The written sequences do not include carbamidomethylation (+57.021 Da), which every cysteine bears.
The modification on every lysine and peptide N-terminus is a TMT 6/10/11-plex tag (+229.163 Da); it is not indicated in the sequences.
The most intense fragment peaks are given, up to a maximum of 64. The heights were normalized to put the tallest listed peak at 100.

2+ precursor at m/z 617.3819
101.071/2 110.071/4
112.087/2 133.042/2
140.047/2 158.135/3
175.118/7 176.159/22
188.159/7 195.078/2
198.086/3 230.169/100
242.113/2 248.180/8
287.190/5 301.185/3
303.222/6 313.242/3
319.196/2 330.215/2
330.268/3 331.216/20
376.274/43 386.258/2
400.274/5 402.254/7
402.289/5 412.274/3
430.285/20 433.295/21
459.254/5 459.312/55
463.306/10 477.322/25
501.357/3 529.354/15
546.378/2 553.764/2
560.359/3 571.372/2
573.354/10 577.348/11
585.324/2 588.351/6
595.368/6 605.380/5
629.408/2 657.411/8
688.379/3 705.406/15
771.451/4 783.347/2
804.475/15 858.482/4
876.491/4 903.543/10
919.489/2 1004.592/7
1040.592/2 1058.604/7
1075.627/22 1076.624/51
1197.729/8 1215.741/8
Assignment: TVVQNSK - secure, 99%
Formula: C48[13C]8H98N12[15N]2O16; Cleavages seen: 6 of 6; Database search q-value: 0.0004; From protein: VWFA domain-containing protein (NEMVEDRAFT_v1g207953, A7S7E3); Residues: 4857-4863; Neutral mass: 1232.749 Da; Order not shown by the fragments: none
Assignments: 376.274: y1 | 463.306: y2 | 577.348: y3 | 705.406: y4 | 804.475: y5 | 903.543: y6 | 331.216: b1 | 430.285: b2 | 529.354: b3 | 657.411: b4 | 771.451: b5 | 858.482: b6 | 688.379: y4-NH3 | 412.274: b2-H2O | 303.222: a1 | 402.289: a2 | 501.357: a3 | 101.071: imm(Q) | 230.169: cleaved tag

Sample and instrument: The sample comes from Nematostella vectensis. Experimental condition: material: decellularized mesoglea (extracellular matrix). Digestion of the proteins employed trypsin. The instrument was Q Exactive.